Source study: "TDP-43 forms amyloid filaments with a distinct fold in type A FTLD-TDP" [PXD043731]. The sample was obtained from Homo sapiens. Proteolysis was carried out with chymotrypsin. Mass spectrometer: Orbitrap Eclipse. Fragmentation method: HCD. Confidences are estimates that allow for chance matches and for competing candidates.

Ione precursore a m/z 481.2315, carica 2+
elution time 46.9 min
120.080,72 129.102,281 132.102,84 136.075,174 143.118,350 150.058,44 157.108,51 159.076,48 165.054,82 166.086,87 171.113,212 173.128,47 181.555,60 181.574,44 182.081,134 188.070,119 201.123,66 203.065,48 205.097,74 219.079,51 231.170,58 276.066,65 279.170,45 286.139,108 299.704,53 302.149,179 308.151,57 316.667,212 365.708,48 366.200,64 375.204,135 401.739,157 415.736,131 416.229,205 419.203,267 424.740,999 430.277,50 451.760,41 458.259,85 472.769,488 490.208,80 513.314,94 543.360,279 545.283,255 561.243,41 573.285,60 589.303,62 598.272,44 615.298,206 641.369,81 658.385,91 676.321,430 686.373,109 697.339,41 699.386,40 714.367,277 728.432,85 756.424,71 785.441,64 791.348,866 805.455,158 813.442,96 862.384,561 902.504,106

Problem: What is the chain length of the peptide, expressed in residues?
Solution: The peptide is 8 residues long.

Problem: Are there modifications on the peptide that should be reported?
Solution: No modifications to list.

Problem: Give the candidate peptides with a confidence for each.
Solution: VADMSRPW (99%)

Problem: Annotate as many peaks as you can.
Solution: 791.348 is y6; 862.384 is y7; 676.321 is y5; 143.118 is a2; 545.283 is y4; 171.113 is b2; 302.149 is y2; 286.139 is b3; 490.208 is int DMSR; 205.097 is y1
Probably co-isolated: RFDGRVVL (2+, m/z 481.28): 132.102 is y1; 231.170 is y2; 419.203 is b3; 543.360 is y5; 658.385 is y6; 805.455 is y7